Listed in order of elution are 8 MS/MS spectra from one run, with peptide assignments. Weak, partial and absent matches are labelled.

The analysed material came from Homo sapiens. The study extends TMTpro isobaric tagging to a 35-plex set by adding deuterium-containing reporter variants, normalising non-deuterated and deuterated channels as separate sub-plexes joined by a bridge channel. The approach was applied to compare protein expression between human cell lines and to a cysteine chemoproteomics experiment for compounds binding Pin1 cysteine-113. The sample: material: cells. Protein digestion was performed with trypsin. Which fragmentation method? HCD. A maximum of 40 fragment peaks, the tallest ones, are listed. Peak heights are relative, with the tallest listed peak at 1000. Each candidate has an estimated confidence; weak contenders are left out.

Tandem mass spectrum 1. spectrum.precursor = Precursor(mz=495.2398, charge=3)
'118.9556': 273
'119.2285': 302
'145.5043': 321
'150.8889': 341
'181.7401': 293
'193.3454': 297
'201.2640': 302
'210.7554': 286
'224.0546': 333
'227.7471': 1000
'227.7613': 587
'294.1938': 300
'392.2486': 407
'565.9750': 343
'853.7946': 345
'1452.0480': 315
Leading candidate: unidentified

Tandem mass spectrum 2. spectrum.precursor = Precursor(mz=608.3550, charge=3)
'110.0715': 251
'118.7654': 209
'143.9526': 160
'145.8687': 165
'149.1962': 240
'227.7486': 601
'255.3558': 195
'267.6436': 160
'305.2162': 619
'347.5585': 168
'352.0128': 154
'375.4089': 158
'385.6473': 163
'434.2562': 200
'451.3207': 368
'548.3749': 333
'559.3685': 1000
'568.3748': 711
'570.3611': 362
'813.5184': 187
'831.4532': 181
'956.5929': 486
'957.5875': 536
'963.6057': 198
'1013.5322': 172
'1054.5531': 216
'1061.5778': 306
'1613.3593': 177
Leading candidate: unknown

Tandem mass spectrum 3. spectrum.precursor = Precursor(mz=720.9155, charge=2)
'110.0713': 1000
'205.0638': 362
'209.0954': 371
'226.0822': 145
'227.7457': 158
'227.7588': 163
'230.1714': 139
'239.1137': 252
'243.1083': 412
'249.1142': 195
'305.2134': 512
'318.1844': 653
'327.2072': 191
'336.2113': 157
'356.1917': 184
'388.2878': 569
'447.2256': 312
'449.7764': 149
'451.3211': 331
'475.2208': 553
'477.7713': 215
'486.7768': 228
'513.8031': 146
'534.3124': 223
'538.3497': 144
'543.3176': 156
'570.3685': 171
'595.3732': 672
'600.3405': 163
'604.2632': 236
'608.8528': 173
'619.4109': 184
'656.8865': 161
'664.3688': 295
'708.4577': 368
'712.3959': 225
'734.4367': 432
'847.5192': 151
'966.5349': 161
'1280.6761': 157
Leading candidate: no peptide assigned

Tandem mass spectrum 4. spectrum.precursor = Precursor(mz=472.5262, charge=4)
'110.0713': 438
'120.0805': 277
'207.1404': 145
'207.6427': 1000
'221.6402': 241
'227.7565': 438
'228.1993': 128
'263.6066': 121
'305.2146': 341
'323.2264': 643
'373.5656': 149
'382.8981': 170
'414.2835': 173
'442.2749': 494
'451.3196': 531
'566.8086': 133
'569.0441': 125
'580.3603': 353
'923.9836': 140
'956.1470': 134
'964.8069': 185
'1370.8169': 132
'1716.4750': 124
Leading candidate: none found

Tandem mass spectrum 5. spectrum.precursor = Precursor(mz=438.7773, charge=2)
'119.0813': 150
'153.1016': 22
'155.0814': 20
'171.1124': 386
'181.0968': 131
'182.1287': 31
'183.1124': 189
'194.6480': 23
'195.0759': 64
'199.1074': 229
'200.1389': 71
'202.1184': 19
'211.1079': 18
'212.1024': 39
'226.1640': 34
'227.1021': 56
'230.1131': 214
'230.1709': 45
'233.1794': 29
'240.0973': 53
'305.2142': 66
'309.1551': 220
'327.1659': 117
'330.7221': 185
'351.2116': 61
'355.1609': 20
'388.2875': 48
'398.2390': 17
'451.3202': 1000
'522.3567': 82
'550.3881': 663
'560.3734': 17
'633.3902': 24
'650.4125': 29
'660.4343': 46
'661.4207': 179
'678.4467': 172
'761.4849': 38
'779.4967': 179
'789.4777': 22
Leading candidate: unidentified

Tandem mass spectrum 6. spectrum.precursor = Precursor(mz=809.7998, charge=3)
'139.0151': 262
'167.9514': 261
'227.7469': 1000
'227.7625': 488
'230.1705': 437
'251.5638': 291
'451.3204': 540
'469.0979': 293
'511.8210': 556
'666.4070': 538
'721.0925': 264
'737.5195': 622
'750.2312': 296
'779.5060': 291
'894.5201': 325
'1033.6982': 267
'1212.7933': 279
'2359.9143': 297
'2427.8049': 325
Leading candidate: (tmtpro)-K(tmtpro)PGMPNVSNDLSQK(tmtpro) [0.90]
Intensity explained: 38%
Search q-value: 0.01
Assignments: y1 at 451.3204 | b4++ at 511.8210 | y3 at 666.4070 | b1 at 737.5195 | y4 at 779.5060 | y5 at 894.5201

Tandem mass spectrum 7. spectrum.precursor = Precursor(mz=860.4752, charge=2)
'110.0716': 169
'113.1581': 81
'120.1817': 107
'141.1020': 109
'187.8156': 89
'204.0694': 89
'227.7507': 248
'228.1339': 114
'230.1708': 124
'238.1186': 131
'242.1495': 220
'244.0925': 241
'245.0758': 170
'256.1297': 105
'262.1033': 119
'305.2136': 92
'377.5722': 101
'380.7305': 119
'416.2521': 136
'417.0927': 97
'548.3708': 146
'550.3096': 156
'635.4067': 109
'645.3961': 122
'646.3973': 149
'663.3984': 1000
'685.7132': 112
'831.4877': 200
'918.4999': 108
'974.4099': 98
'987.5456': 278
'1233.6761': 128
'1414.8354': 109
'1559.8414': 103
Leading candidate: (tmtpro)-TGSLPASSVQLLQD [0.90]
Intensity explained: 56%
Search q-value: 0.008
Assignments: int VQ at 228.1339 | int PAS-H2O at 238.1186 | int QL at 242.1495 | y2-H2O at 244.0925 | y2-NH3 at 245.0758 | int PAS at 256.1297 | y2 at 262.1033 | whole tag at 305.2136 | b3 at 550.3096 | a4 at 635.4067 | b4-H2O at 645.3961 | b4 at 663.3984 | b6 at 831.4877 | b8-H2O at 987.5456

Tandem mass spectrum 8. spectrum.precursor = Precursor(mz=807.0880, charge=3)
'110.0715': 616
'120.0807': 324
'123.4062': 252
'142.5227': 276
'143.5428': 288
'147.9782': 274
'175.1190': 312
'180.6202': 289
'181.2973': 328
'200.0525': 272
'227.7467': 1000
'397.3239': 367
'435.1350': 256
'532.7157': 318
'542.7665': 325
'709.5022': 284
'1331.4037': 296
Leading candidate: no peptide assigned